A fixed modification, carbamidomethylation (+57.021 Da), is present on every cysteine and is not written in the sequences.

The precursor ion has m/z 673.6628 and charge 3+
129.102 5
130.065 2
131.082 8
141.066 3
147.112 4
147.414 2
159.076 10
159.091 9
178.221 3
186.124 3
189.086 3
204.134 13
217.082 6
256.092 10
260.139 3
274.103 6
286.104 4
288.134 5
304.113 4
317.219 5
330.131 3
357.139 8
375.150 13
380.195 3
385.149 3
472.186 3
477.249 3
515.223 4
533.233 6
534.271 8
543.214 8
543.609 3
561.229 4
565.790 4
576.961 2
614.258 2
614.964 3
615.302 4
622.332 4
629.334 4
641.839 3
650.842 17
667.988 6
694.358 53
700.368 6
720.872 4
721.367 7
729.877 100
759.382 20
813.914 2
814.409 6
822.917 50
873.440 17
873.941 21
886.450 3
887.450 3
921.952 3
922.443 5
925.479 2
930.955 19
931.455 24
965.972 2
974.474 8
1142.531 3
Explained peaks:
| m/z | ion |
|---|---|
| 129.102 | y1-18 |
| 131.082 | a2 |
| 141.066 | b2-18 |
| 147.112 | y1 |
| 159.076 | b2 |
| 159.091 | W immonium |
| 186.124 | y2-18 |
| 189.086 | internal DT-28 |
| 204.134 | y2 |
| 217.082 | internal DT |
| 256.092 | b3-18 |
| 260.139 | internal TW-28 |
| 274.103 | b3 |
| 286.104 | internal SDT-18 |
| 288.134 | internal TW |
| 304.113 | internal SDT |
| 317.219 | y3 |
| 357.139 | b4-18 |
| 375.150 | b4 |
| 380.195 | y7(2+) |
| 477.249 | y4 |
| 533.233 | a5 |
| 534.271 | y5 |
| 543.214 | b5-18 |
| 561.229 | b5 |
| 565.790 | y10(2+) |
| 614.258 | b6-18 |
| 622.332 | y11(2+) |
| 641.839 | y12-18(2+) |
| 650.842 | y12(2+) |
| 667.988 | precursor-17(3+) |
| 694.358 | y13(2+) |
| 720.872 | y14-18(2+) |
| 721.367 | y14-17(2+) |
| 729.877 | y14(2+) |
| 759.382 | y7 |
| 813.914 | y15-18(2+) |
| 814.409 | y15-17(2+) |
| 822.917 | y15(2+) |
| 873.440 | y16(2+) |
| 873.941 | y16(2+) M+1 |
| 921.952 | y17-18(2+) |
| 922.443 | y17-17(2+) |
| 930.955 | y17(2+) |
| 931.455 | y17(2+) M+1 |
| 974.474 | y9 |
Sequence: ASDTWASGIRSQPQGCLGK
Match probability: 0.99
Other contenders: none close
Modified residues: only the fixed ones
Formula: C84H135N27O29S
Precursor mass error: +1.3 ppm
Intensity explained: 91%
Bonds covered: 15 of 18
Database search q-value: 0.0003
Stretches of unproven order: A1-S2, S11-Q12, P13-Q14

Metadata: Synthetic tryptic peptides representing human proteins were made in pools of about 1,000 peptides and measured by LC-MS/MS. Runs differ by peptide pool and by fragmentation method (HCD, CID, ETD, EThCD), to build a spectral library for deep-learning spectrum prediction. Recorded for this sample: run type: standard; material: synthetic tryptic peptide pool. The instrument in this experiment was Orbitrap Fusion ETD; ions were fragmented by HCD. The sample consists of synthetic peptides.